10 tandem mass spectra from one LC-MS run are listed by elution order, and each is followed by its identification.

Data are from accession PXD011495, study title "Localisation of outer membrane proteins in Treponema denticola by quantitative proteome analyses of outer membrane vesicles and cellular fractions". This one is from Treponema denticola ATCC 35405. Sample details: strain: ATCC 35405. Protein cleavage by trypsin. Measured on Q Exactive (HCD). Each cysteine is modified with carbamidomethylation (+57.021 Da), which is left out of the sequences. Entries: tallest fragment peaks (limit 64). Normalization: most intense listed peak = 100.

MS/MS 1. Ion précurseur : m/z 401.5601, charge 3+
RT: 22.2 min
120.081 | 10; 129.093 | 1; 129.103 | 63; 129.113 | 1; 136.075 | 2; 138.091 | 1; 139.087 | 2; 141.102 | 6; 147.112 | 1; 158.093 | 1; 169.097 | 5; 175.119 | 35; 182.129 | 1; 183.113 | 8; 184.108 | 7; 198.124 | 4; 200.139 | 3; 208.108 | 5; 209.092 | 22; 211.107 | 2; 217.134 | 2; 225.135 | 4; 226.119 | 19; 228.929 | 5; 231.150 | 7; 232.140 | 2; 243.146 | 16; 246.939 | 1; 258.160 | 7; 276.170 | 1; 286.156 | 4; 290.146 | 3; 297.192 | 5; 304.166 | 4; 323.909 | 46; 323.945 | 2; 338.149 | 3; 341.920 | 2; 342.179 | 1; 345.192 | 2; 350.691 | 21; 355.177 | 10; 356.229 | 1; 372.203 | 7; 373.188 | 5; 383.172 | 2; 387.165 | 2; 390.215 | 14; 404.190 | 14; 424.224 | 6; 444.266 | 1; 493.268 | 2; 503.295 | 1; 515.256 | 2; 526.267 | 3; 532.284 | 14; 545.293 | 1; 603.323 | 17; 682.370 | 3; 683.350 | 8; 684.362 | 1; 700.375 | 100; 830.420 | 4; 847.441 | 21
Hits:
  INKFPAKNDR, probability 0.99
Elemental formula: C53H87N17O15; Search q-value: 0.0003; Protein match: Lipoprotein (TDE_0186, Q73RA5)
Explained peaks: 120.081 immonium F | 129.113 immonium R | 141.102 PA-CO internal | 158.093 y1-NH3 | 169.097 PA internal | 175.119 y1 | 200.139 a2 | 211.107 b2-NH3 | 243.146 b4-H2O 2+ | 276.170 KF internal | 290.146 y2 | 297.192 PAK internal | 342.179 y6-NH3 2+ | 350.691 y6 2+ | 356.229 b3 | 387.165 y3-NH3 | 390.215 NKF internal | 404.190 y3 | 424.224 y7 2+ | 503.295 b4 | 515.256 y4-NH3 | 532.284 y4 | 545.293 y9 2+ | 603.323 y5 | 682.370 y6-H2O | 683.350 y6-NH3 | 700.375 y6 | 830.420 y7-NH3 | 847.441 y7

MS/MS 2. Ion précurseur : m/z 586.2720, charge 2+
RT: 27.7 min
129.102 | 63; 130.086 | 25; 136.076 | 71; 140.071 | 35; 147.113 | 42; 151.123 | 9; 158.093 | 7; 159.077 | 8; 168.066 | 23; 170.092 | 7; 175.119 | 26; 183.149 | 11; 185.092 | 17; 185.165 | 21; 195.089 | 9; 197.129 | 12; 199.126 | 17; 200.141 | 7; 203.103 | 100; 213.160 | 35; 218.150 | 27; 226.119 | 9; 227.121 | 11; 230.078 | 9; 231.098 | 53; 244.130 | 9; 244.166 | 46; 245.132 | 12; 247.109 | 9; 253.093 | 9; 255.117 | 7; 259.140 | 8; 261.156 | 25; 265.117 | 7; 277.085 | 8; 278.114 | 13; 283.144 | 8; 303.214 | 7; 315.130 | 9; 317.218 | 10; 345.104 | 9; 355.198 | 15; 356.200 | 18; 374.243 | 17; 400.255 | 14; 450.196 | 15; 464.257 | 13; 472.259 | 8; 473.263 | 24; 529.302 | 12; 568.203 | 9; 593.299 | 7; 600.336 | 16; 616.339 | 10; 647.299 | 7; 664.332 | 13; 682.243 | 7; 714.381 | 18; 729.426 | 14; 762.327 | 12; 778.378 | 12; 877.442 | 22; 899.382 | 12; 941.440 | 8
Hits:
  TEYNAEM(ox)VAK, probability 0.99
Elemental formula: C49H78N12O19S; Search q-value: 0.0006; Protein match: Oligoendopeptidase F, putative (TDE_2738, Q73J38)
Explained peaks: 129.102 y1-H2O | 130.086 y1-NH3 | 136.076 immonium Y | 147.113 y1 | 200.141 y2-H2O | 203.103 a2 | 218.150 y2 | 231.098 b2 | 315.130 NAE internal | 317.218 y3 | 400.255 y4-CH4SO | 464.257 y4 | 529.302 y5-CH4SO | 593.299 y5 | 600.336 y6-CH4SO | 664.332 y6 | 714.381 y7-CH4SO | 778.378 y7 | 877.442 y8-CH4SO | 941.440 y8

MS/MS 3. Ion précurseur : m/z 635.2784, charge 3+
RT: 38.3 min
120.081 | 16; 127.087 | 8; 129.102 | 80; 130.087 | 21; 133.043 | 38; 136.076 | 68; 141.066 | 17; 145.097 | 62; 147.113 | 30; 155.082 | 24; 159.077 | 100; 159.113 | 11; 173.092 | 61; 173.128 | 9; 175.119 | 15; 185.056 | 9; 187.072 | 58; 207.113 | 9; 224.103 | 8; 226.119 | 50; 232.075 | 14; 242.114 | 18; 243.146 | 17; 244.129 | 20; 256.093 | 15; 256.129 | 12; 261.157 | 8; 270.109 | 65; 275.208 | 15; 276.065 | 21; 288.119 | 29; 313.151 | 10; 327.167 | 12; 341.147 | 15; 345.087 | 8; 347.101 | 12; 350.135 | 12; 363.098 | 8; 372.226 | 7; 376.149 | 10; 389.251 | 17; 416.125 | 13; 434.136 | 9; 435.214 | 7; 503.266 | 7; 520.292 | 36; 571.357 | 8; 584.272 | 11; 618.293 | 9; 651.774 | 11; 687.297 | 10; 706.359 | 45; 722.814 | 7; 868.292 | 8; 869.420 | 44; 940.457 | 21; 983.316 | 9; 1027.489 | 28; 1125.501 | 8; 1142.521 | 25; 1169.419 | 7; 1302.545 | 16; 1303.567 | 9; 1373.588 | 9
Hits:
  DATATAACDSAYADMNKK, probability 0.99
Elemental formula: C76H122N22O31S2; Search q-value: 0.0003; Protein match: Sulfatase-modifying factor enzyme-like domain-containing protein (TDE_2101, Q73KW6)
Explained peaks: 129.102 y1-H2O | 130.087 y1-NH3 | 133.043 immonium C(cam) | 136.076 immonium Y | 145.097 AT-CO internal | 147.113 y1 | 155.082 AT-H2O internal | 159.077 a2 | 173.092 AT internal | 187.072 b2 | 226.119 ATA-H2O internal | 232.075 AC internal | 243.146 NK internal | 244.129 ATA internal | 270.109 b3-H2O | 275.208 y2 | 276.065 CD internal | 288.119 b3 | 341.147 b4-H2O | 345.087 CDS-H2O internal | 347.101 ACD internal | 350.135 YAD internal | 363.098 CDS internal | 372.226 y3-NH3 | 389.251 y3 | 434.136 ACDS internal | 435.214 y7 2+ | 503.266 y4-NH3 | 520.292 y4 | 584.272 b7-H2O | 618.293 y5-NH3 | 651.774 y11 2+ | 687.297 y12 2+ | 706.359 y6 | 722.814 y13 2+ | 869.420 y7 | 940.457 y8 | 1027.489 y9 | 1142.521 y10 | 1302.545 y11 | 1373.588 y12

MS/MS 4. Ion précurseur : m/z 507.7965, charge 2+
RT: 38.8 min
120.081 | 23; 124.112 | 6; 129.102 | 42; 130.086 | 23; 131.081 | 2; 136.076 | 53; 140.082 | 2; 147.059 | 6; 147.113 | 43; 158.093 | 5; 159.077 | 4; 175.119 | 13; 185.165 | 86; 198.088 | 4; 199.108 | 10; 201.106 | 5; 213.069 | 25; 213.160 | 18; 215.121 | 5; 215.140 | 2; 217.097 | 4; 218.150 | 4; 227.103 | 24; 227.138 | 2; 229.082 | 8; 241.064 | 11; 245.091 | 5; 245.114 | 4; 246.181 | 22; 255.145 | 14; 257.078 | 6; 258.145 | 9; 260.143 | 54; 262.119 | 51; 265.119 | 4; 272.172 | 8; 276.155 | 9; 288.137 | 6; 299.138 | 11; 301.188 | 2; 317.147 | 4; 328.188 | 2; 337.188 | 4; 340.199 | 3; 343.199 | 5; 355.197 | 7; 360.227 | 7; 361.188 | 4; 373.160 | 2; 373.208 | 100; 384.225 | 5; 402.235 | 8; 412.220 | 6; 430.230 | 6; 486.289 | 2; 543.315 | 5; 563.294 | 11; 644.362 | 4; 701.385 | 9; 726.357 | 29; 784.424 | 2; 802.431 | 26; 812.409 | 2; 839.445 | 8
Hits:
  VITGTGLPEK, probability 0.99
Elemental formula: C45H79N11O15; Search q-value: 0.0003; Protein match: Uncharacterized protein (TDE_0017, Q73RR8)
Explained peaks: 129.102 y1-H2O | 130.086 y1-NH3 | 147.113 y1 | 185.165 a2 | 213.160 b2 | 258.145 y2-H2O | 276.155 y2 | 317.147 TGTG internal | 355.197 y3-H2O | 373.208 y3 | 486.289 y4 | 543.315 y5 | 644.362 y6 | 701.385 y7 | 784.424 y8-H2O | 802.431 y8

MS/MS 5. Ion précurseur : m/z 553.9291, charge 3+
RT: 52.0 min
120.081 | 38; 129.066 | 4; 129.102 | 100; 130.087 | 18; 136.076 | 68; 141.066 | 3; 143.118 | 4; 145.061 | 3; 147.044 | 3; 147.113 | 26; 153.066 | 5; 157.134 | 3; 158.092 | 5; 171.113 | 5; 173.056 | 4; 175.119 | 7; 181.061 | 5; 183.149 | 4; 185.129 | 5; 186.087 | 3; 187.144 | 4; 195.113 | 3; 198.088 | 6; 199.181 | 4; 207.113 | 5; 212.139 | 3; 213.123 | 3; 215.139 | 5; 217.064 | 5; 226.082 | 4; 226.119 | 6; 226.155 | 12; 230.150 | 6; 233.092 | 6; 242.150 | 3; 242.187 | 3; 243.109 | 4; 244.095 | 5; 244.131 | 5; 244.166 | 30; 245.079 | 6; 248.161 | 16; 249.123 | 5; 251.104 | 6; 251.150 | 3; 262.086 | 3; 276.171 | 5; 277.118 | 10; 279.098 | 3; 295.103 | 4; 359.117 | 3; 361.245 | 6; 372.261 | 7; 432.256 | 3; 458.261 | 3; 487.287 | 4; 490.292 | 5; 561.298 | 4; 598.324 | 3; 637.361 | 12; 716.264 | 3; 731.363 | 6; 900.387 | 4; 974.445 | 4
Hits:
  M(ox)NNQDEFKFEITK, probability 0.99
Elemental formula: C72H110N18O25S; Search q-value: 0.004; Protein match: Transcriptional coactivator p15 (PC4) C-terminal domain-containing protein (TDE_2571, Q73K20)
Explained peaks: 120.081 immonium F | 129.102 y1-H2O | 130.087 y1-NH3 | 147.113 y1 | 198.088 b2-CH4SO | 230.150 y2-H2O | 248.161 y2 | 262.086 b2 | 361.245 y3 | 490.292 y4 | 637.361 y5

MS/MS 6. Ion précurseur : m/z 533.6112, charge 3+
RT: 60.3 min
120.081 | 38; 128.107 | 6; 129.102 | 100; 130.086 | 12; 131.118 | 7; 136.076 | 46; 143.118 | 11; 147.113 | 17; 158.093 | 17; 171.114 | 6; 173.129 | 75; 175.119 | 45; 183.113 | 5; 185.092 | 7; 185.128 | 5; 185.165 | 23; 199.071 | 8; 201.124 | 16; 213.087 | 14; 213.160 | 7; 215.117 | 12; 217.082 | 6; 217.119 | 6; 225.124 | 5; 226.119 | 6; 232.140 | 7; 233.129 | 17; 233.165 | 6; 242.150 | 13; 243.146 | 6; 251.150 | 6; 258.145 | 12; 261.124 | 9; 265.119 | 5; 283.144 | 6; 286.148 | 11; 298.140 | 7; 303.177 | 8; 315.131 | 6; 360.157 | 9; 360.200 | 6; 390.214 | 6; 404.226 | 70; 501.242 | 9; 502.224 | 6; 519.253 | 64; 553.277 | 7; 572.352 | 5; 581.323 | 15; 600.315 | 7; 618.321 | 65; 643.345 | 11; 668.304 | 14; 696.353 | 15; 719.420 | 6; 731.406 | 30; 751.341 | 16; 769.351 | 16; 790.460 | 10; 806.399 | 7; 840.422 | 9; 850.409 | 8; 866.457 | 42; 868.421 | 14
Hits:
  KNFYDTVIVDTAGR, probability 0.99
Elemental formula: C71H111N19O23; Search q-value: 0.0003; Protein match: Signal recognition particle protein (ffh, Q73KX8)
Explained peaks: 120.081 immonium F | 136.076 immonium Y | 158.093 y1-NH3 | 173.129 TV-CO internal | 175.119 y1 | 183.113 TV-H2O internal | 185.165 VI-CO internal | 199.071 DT-H2O internal | 201.124 TV internal | 213.160 VI internal | 215.117 y2-NH3 | 217.082 DT internal | 226.119 b2-NH3 | 232.140 y2 | 243.146 b2 | 286.148 y3-NH3 | 303.177 y3 | 390.214 b3 | 404.226 y4 | 501.242 y5-H2O | 502.224 y5-NH3 | 519.253 y5 | 553.277 b4 | 600.315 y6-H2O | 618.321 y6 | 668.304 b5 | 731.406 y7 | 751.341 b6-H2O | 769.351 b6 | 840.422 a7 | 850.409 b7-H2O | 868.421 b7

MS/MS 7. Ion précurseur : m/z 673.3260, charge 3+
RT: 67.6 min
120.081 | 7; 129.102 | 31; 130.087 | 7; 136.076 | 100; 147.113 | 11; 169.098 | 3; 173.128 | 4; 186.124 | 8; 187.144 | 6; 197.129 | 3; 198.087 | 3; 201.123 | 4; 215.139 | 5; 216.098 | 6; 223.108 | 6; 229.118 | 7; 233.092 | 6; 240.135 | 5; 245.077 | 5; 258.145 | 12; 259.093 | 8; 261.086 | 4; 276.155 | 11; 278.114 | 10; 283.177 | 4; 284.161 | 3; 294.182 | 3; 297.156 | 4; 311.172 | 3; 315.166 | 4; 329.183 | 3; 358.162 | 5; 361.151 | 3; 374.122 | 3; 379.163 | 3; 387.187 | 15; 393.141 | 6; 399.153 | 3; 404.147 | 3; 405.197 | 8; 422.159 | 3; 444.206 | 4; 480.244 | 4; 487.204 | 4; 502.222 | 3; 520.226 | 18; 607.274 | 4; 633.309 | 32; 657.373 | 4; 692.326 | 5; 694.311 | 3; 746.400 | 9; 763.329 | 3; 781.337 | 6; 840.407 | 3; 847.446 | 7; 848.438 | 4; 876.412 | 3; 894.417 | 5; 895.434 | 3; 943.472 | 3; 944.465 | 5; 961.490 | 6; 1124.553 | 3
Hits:
  GKEEYSSIYNTILDEEK, probability 0.99
Elemental formula: C88H136N20O34; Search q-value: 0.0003; Protein match: DUF2764 family protein (TDE_1380, Q73MX6)
Explained peaks: 129.102 y1-H2O | 130.087 y1-NH3 | 136.076 immonium Y | 147.113 y1 | 169.098 b2-NH3 | 173.128 SI-CO internal | 186.124 b2 | 187.144 TI-CO internal | 197.129 TI-H2O internal | 198.087 NT-H2O internal | 201.123 SI internal | 215.139 TI internal | 216.098 NT internal | 229.118 LD internal | 245.077 DE internal | 258.145 y2-H2O | 259.093 EE internal | 276.155 y2 | 278.114 YN internal | 297.156 b3-H2O | 311.172 NTI-H2O internal | 315.166 b3 | 329.183 NTI internal | 358.162 LDE internal | 361.151 YNT-H2O internal | 374.122 DEE internal | 379.163 YNT internal | 387.187 y3-H2O | 404.147 EEY-H2O internal | 405.197 y3 | 422.159 EEY internal | 444.206 b4 | 487.204 LDEE internal | 502.222 y4-H2O | 520.226 y4 | 607.274 b5 | 633.309 y5 | 694.311 b6 | 746.400 y6 | 763.329 b7-H2O | 781.337 b7 | 847.446 y7 | 876.412 b8-H2O | 894.417 b8 | 943.472 y8-H2O | 944.465 y8-NH3 | 961.490 y8 | 1124.553 y9

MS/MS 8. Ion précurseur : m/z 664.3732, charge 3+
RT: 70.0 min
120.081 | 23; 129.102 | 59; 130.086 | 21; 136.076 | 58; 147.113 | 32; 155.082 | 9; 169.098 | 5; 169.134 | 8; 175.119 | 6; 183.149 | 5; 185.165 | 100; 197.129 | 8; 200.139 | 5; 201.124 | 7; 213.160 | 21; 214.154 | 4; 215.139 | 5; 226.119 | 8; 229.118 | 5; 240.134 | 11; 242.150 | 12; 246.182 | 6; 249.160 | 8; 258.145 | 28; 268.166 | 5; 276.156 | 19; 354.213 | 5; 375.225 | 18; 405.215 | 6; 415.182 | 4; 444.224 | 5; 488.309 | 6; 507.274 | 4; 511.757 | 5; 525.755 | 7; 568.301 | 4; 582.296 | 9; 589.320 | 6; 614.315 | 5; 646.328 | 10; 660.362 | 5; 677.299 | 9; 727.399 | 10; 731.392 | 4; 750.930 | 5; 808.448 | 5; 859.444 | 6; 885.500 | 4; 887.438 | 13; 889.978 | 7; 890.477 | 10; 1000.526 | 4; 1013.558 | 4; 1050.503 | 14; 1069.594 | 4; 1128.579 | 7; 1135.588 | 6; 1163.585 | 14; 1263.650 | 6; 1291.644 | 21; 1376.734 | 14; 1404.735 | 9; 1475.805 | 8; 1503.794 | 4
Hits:
  VIYDQNRPIYLQIVEK, probability 0.90
Elemental formula: C92H147N23O26; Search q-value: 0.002; Protein match: Transcriptional regulator, GntR family (TDE_0168, Q73RC2)
Explained peaks: 129.102 y1-H2O | 130.086 y1-NH3 | 136.076 immonium Y | 147.113 y1 | 185.165 a2 | 201.124 VE-CO internal | 213.160 b2 | 214.154 LQ-CO internal | 229.118 VE internal | 242.150 LQ internal | 258.145 y2-H2O | 276.156 y2 | 375.225 y3 | 405.215 YLQ internal | 488.309 y4 | 750.930 y12 2+ | 808.448 y13 2+ | 889.978 y14 2+ | 890.477 y14 2+ iso1 | 1475.805 a12 | 1503.794 b12

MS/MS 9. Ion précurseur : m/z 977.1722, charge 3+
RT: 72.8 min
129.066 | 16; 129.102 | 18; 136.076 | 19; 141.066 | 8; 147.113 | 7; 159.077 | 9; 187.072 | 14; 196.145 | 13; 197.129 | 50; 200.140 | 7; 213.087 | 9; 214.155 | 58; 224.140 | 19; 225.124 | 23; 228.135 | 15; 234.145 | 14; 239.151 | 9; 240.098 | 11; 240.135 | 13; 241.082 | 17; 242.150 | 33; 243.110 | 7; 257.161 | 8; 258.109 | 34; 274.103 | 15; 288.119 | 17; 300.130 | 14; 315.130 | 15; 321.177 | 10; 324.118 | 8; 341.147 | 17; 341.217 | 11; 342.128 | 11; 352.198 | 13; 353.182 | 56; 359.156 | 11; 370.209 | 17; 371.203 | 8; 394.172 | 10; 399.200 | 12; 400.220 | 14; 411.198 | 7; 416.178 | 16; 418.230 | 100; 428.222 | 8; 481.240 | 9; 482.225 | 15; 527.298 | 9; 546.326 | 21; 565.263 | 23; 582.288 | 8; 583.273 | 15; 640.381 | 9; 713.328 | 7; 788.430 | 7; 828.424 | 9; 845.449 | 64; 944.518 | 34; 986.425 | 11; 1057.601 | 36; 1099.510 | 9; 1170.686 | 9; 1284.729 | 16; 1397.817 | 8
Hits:
  QLQETMSEGITGEQLNILVGNQKPSSK, probability 0.99
Elemental formula: C123H209N35O45S; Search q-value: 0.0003; Protein match: M18 family aminopeptidase (TDE_2589, Q73K28)
Explained peaks: 129.102 y1-H2O | 141.066 TG-H2O internal | 147.113 y1 | 159.077 TG internal | 187.072 EG internal | 200.140 LN-CO internal | 214.155 a2 | 224.140 b2-H2O | 225.124 b2-NH3 | 228.135 LN internal | 234.145 y2 | 240.098 QE-H2O internal | 242.150 b2 | 243.110 NQ internal | 257.161 QK internal | 258.109 QE internal | 274.103 SEG internal | 288.119 TGE internal | 300.130 GNQ internal | 315.130 GEQ internal | 321.177 y3 | 341.147 QET-H2O internal | 341.217 LNI internal | 352.198 b3-H2O | 353.182 b3-NH3 | 359.156 QET internal | 370.209 b3 | 371.203 NQK internal | 399.200 VGNQ internal | 400.220 y4-H2O | 416.178 TGEQ internal | 418.230 y4 | 481.240 b4-H2O | 482.225 b4-NH3 | 546.326 y5 | 582.288 b5-H2O | 583.273 b5-NH3 | 713.328 b6-H2O | 788.430 y7 | 828.424 y8-NH3 | 845.449 y8 | 944.518 y9 | 986.425 b9-H2O | 1057.601 y10 | 1099.510 b10-H2O | 1170.686 y11 | 1284.729 y12 | 1397.817 y13

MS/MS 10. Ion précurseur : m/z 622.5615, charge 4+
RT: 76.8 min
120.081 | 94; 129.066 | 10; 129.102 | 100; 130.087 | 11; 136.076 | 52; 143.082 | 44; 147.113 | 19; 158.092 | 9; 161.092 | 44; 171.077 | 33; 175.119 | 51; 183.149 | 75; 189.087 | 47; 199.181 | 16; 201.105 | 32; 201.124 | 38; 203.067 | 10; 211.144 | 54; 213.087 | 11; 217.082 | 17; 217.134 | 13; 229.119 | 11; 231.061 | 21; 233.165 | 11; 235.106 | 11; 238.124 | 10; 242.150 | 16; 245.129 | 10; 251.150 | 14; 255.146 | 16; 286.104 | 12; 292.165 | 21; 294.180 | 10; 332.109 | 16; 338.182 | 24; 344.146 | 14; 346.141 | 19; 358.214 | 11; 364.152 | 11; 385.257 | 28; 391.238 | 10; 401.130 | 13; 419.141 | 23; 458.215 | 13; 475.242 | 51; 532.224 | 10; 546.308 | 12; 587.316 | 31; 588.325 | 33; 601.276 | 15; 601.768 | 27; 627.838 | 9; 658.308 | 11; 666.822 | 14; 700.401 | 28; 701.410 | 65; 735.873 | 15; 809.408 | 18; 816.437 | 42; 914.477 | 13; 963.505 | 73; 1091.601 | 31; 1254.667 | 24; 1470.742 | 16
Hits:
  STDDLQPLFSEYKFDLIHYR, probability 0.99
Elemental formula: C115H167N27O35; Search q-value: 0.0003; Protein match: Response regulatory domain-containing protein (TDE_1088, Q73NR4)
Explained peaks: 120.081 immonium F | 136.076 immonium Y | 158.092 y1-NH3 | 161.092 a2 | 171.077 b2-H2O | 175.119 y1 | 183.149 PL-CO internal | 189.087 b2 | 201.124 DL-CO internal | 203.067 DD-CO internal | 211.144 PL internal | 217.082 TD internal | 229.119 DL internal | 231.061 DD internal | 235.106 FS internal | 238.124 y3 2+ | 242.150 LQ internal | 251.150 IH internal | 286.104 b3-H2O | 292.165 YK internal | 332.109 TDD internal | 338.182 y2 | 344.146 DDL internal | 346.141 FSE-H2O internal | 358.214 PLF internal | 364.152 FSE internal | 401.130 b4-H2O | 419.141 b4 | 458.215 y3-NH3 | 475.242 y3 | 532.224 b5 | 546.308 y8 2+ | 588.325 y4 | 627.838 y9 2+ | 701.410 y5 | 735.873 y11 2+ | 809.408 y12 2+ | 816.437 y6 | 914.477 y14 2+ | 963.505 y7 | 1091.601 y8 | 1254.667 y9 | 1470.742 y11